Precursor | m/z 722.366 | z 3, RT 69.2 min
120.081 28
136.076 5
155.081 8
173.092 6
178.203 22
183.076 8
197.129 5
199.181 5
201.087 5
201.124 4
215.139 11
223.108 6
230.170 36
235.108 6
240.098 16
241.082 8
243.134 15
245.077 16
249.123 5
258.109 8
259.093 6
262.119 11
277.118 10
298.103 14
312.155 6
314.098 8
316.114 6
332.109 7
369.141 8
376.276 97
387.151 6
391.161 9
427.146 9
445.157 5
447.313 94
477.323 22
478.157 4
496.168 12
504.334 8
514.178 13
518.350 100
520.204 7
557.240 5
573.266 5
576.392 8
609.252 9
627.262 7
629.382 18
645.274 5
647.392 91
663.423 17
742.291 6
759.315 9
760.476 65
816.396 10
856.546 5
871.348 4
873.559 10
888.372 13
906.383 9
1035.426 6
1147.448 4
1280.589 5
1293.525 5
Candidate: EADESLNFEEQILEAAK[TMT6plex]
Reliability: 99%
PTMs: a TMT 6/10/11-plex tag on K17; Share of listed intensity explained: 82%; Backbone bonds with an ion: 13 of 16; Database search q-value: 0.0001; Protein match: Talin-1 (Tln1, P26039); Protein positions: 2334-2350; Species: Mus musculus; Residues whose order the peaks leave open: E1-A2, S5-L6, E10-Q11
Matched peaks:
120.081 28 immonium F
136.076 5 n/a
155.081 8 n/a
173.092 6 a2
178.203 22 n/a
183.076 8 b2-H2O
197.129 5 n/a
199.181 5 n/a
201.087 5 b2
201.124 4 int(SL)
215.139 11 int(LE-CO)
223.108 6 n/a
230.170 36 intact tag
235.108 6 n/a
240.098 16 int(EQ-H2O)
241.082 8 int(EE-H2O)
243.134 15 int(LE)
245.077 16 int(DE)
249.123 5 int(FE-CO)
258.109 8 int(EQ)
259.093 6 int(EE)
262.119 11 int(NF)
277.118 10 int(FE)
298.103 14 b3-H2O
312.155 6 n/a
314.098 8 int(DES-H2O)
316.114 6 b3
332.109 7 int(DES)
369.141 8 int(EEQ-H2O)
376.276 97 y1
387.151 6 int(EEQ)
391.161 9 int(NFE)
427.146 9 b4-H2O
445.157 5 b4
447.313 94 y2
477.323 22 n/a
478.157 4 n/a
496.168 12 n/a
504.334 8 n/a
514.178 13 b5-H2O
518.350 100 y3
520.204 7 int(NFEE)
557.240 5 n/a
573.266 5 n/a
576.392 8 n/a
609.252 9 n/a
627.262 7 b6-H2O
629.382 18 y4-H2O
645.274 5 b6
647.392 91 y4
663.423 17 n/a
742.291 6 b7-NH3
759.315 9 b7
760.476 65 y5
816.396 10 n/a
856.546 5 n/a
871.348 4 n/a
873.559 10 y6
888.372 13 b8-H2O
906.383 9 b8
1035.426 6 b9
1147.448 4 b10-NH3
1280.589 5 n/a
1293.525 5 n/a

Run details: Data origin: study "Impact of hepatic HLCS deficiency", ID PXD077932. Organism of origin: Mus musculus. Proteins were subjected to digestion with trypsin. Acquisition details: instrument Orbitrap Fusion Lumos, fragmentation HCD.